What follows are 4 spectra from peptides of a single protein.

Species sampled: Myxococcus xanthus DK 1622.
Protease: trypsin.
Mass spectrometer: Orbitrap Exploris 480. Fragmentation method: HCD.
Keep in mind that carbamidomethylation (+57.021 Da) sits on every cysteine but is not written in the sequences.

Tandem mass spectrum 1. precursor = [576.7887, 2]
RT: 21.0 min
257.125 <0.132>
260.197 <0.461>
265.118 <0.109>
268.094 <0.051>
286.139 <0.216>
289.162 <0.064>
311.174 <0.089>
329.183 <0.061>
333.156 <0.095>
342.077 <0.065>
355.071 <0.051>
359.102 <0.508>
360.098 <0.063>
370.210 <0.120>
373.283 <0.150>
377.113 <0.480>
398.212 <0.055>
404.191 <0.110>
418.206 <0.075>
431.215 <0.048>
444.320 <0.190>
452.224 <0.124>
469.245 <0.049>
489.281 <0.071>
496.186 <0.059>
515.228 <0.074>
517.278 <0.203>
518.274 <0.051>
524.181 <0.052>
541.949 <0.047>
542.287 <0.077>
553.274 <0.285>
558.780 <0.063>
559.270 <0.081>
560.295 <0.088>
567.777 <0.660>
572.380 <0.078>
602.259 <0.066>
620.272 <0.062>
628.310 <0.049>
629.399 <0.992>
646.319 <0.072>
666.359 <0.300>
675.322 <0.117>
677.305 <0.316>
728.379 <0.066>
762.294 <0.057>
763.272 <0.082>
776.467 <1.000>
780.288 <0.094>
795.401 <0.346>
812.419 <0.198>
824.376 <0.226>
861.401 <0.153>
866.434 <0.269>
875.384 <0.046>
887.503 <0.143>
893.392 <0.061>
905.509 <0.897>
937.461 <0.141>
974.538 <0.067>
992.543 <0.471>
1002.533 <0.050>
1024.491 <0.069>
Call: CSEFGQAIIK, confident, 99%
Ions assigned:
- y7, 776.467
- y6, 629.399
- y8, 905.509
- b3-H2O, 359.102
- b3, 377.113
- y9, 992.543
- y2, 260.197
- y4, 444.320
- y3, 373.283
- y8-H2O, 887.503
- int(GQA), 257.125
- int(GQAI), 370.210
- int(FGQA), 404.191
- int(FGQ), 333.156
- b7-NH3, 763.272
- y5, 572.380
- y9-H2O, 974.538
- b8, 893.392
- a4, 496.186
- b7-H2O, 762.294
- b4, 524.181

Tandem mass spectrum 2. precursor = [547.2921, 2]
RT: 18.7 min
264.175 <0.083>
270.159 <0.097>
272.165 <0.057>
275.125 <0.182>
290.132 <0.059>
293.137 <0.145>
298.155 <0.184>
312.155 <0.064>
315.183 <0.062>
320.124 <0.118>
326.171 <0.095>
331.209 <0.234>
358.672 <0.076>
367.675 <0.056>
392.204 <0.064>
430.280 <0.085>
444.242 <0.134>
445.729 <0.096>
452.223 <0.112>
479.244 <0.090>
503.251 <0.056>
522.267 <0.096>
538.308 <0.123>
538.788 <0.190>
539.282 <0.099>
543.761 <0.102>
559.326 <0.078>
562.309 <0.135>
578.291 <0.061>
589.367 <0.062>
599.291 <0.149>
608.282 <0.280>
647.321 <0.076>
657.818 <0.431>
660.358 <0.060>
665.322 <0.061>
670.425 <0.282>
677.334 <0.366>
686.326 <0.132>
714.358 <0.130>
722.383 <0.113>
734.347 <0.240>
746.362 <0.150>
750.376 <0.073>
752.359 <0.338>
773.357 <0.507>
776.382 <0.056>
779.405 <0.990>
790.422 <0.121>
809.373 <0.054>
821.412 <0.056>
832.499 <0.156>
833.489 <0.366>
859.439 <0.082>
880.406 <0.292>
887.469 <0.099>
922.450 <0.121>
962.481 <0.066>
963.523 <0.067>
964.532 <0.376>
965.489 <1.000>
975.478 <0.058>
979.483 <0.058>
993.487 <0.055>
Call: KWGYELAAR, confident, 99%
Ions assigned:
- y8, 965.489
- y7, 779.405
- p-NH3++, 538.788
- b2-NH3, 298.155
- y6, 722.383
- y4, 430.280
- y5, 559.326
- b2, 315.183
Looks chimeric with: KAYGSASSPIDGLVHH [z=3] - y2 293.137, y3 392.204, y5 562.309, b8 752.359, y7 790.422

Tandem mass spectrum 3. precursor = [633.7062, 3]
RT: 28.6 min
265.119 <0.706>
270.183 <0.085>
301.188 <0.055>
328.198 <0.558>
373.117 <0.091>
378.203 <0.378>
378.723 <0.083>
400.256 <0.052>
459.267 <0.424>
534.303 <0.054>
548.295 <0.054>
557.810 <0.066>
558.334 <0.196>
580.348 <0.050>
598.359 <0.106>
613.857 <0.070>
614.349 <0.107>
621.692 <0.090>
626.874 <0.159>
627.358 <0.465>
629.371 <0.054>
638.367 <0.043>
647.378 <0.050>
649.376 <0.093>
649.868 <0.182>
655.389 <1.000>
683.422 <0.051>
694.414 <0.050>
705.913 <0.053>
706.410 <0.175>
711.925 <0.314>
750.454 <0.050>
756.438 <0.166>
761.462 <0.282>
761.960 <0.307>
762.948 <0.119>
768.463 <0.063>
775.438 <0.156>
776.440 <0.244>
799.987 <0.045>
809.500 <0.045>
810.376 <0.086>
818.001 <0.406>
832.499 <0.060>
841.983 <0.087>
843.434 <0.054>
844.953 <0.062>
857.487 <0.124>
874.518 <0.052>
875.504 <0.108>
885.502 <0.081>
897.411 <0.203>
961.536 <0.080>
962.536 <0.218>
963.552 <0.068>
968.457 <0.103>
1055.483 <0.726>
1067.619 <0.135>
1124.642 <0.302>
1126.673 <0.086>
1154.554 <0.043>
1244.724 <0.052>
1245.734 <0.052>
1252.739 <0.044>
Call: TYLVGIKGPLTTPVGGGIR, confident, 99%
Ions assigned:
- y7, 655.389
- b2, 265.119
- y7++, 328.198
- y5, 459.267
- y17++, 818.001
- b3, 378.203
- y15++, 711.925
- y16++ iso1, 761.960
- y12, 1124.642
- y16++, 761.462
- y6, 558.334
- y8, 756.438
- y13++, 626.874
- y11, 1067.619
- y9, 857.487
- b12-NH3++, 614.349
- int(LVG), 270.183
- y8++, 378.723
- b12-H2O++, 613.857
- b8, 832.499
- b6-H2O, 629.371
- b12, 1244.724
- b12 iso1, 1245.734
- y14++, 683.422
- b6, 647.378
- y13, 1252.739
- y7-NH3, 638.367
Looks chimeric with: DGMSVFVEVGPK [z=2] - y3 301.188, y4 400.256, y7 775.438, y9 961.536

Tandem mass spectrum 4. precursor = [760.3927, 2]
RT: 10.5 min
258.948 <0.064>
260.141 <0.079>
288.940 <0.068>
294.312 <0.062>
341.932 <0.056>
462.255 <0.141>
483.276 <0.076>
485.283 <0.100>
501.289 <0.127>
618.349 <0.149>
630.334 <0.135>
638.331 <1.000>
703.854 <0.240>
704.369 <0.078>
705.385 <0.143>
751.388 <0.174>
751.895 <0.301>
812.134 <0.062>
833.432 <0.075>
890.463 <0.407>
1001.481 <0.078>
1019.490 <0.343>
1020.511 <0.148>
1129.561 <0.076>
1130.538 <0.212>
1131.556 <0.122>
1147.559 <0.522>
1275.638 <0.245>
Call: LMKQEGQSGVSEVK, confident, 99%
Ions assigned:
- y12++, 638.331
- y11, 1147.559
- y9, 890.463
- y10, 1019.490
- p-H2O++ iso1, 751.895
- y12, 1275.638
- y13++, 703.854
- y11-NH3, 1130.538
- p-H2O++, 751.388
- y6, 618.349
- y7, 705.385
- y4, 462.255
- b5, 630.334
- b4, 501.289
- y10-H2O, 1001.481
- b4-H2O, 483.276
- y11-H2O, 1129.561
- y8, 833.432

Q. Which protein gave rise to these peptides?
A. Isocitrate dehydrogenase [NADP] (icd, Q1D6J3).

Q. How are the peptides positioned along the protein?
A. TYLVGIKGPLTTPVGGGIR (88-106), KWGYELAAR (239-247), LMKQEGQSGVSEVK (407-420), CSEFGQAIIK (421-430).

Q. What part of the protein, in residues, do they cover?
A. Sequence coverage is 12% (52 of 432 residues).